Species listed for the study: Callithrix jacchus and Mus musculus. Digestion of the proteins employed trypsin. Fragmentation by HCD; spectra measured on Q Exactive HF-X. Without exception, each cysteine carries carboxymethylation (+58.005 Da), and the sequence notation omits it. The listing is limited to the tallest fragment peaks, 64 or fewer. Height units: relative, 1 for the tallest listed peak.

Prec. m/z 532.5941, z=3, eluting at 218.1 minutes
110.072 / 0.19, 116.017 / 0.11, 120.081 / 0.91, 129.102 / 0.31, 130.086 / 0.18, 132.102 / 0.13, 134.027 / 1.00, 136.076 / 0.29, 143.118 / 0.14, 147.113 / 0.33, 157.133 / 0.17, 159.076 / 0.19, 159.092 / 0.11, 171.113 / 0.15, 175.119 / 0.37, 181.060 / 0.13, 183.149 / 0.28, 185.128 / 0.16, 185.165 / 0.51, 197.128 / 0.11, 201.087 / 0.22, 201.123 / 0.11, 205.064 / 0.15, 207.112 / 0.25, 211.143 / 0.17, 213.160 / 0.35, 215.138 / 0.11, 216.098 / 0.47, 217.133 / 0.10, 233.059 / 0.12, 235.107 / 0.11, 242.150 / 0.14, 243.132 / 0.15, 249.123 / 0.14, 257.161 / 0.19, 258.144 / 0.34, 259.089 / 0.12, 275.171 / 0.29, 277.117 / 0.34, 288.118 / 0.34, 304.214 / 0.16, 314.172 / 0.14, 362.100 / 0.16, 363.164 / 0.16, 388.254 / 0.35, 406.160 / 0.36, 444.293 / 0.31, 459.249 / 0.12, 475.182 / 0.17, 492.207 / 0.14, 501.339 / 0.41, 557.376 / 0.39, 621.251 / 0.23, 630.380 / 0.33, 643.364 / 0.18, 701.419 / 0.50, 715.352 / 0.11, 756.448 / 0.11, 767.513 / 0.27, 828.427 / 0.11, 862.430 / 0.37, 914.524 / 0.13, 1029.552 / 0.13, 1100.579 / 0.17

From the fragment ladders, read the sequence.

The precursor appears at m/z 532.5941 with charge 3+; its neutral mass is 1594.760 Da.

In the y series, reading runs from the C-terminus and begins at water plus a proton (19.018):
y1 147.113: +128.095 = K
y2 275.171: +128.058 = Q
y3 388.254: +113.083 = L/I
y4 501.339: +113.085 = L/I
y5 630.380: +129.041 = E
y6 701.419: +71.039 = A
y7 862.430: +161.011 = C(+58.01)
Between the last y ion and the whole peptide (MH+): 733.34 = an unread stretch

Stepping through the b ions from the N-terminus, beginning from a proton (1.007):
b2 216.098: +215.091 = a gap consistent with N + T, or Q + S
b3 363.164: +147.066 = F
b4 492.207: +129.043 = E
b5 621.251: +129.044 = E

Given the precursor mass, the b ion at 621.251 and the y ion at 862.430 break bonds that are 113.09 apart: L/I

What the steps support is <215.091>FEELCAELLQK; they leave the rest open. Leu and Ile weigh the same, so both are written L.

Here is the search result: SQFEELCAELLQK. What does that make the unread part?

SQ weighs 215.091, for the gap of 215.091.
The whole peptide comes to 1594.755 Da, against 1594.760 measured.

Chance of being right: 99%
Peaks accounted for: {"147.113": "y1", "275.171": "y2", "388.254": "y3", "501.339": "y4", "630.380": "y5", "701.419": "y6", "862.430": "y7", "216.098": "b2", "363.164": "b3", "492.207": "b4", "621.251": "b5", "129.102": "y1-H2O", "130.086": "y1-NH3", "257.161": "y2-H2O", "258.144": "y2-NH3", "475.182": "b4-NH3", "314.172": "int. AEL", "362.100": "int. CAE", "406.160": "int. FEE", "120.081": "imm. F"}
Apparently also in the isolation window: VLVALADGTLAIFHR (3+, m/z 532.65): y1 175.119, b2 213.160, y3 459.249, y5 643.364, y6 756.448, y8 914.524, y9 1029.552, y10 1100.579